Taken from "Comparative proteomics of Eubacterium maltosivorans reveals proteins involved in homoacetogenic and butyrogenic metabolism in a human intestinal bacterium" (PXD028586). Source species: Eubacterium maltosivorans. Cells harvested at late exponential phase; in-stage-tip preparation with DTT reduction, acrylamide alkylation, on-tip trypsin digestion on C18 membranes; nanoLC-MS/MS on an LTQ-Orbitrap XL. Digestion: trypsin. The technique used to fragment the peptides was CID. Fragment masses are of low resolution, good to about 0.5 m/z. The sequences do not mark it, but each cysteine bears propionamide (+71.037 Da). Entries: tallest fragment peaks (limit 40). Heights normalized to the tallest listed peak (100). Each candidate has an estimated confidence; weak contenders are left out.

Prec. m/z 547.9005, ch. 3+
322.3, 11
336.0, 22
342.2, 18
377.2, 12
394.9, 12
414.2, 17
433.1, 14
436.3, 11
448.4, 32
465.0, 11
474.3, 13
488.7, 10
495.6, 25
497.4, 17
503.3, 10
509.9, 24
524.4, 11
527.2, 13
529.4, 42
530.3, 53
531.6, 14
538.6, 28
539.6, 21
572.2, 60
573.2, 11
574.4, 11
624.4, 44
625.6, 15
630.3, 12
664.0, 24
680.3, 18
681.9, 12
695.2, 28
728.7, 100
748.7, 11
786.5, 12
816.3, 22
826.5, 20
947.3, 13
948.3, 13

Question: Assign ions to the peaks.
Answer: 624.4 is y5+, 695.2 is y6+ +A, 826.5 is y7+ +M, 414.2 is y7++, 664.0 is y11++, 728.7 is y12++ +E, 524.4 is y13+++ +D, 816.3 is b7+, 947.3 is b8+ +M, 474.3 is b8++, 509.9 is b9++ +A, 748.7 is b13++, 625.6 is y5+ M+1

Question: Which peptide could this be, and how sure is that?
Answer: ADEEHYAMAQDYAK (99%)

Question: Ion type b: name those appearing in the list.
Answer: b7, b8, b9 and b13.

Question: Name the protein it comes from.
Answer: UPF0342 protein CPZ25_008915 (CPZ25_008915, A0A4P9C9M3), residues 32 to 45.